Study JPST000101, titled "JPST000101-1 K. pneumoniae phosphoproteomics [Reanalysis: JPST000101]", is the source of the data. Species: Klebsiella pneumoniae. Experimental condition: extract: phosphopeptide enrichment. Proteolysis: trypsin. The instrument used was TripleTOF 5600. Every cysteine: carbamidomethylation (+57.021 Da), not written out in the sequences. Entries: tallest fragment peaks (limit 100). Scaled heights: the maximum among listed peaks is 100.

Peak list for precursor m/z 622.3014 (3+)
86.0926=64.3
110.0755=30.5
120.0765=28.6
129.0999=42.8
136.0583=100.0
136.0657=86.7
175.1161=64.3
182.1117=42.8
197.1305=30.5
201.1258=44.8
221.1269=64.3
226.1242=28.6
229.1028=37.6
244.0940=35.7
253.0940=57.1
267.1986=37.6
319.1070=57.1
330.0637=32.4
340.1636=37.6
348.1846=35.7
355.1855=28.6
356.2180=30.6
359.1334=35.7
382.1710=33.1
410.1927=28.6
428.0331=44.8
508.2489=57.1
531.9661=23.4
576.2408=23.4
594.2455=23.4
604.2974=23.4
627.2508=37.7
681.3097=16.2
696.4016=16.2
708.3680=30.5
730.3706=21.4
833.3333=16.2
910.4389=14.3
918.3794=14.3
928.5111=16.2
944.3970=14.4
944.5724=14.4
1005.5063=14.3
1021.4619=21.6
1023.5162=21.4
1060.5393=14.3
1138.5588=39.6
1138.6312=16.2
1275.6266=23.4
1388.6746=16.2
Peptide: TFPMLHDLSDSLFADR
Certainty: 0.90
Close rivals: none found
Mods: none; Chemical formula: C83H125N21O26S; Precursor error: -0.1 ppm; Backbone bonds with an ion: 7 of 15; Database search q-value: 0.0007; Protein match: Hsp20 family protein (FME62_10195, A0A9Q7DCB0); Position in protein: 6-21; Neutral mass: 1863.882 Da
Ion assignments:
- y1, 175.1161
- a2, 221.1269
- y4, 508.2489
- y5-NH3, 604.2974
- y6, 708.3680
- y8, 910.4389
- y9-H2O, 1005.5063
- y9, 1023.5162
- y10, 1138.5588
- y12, 1388.6746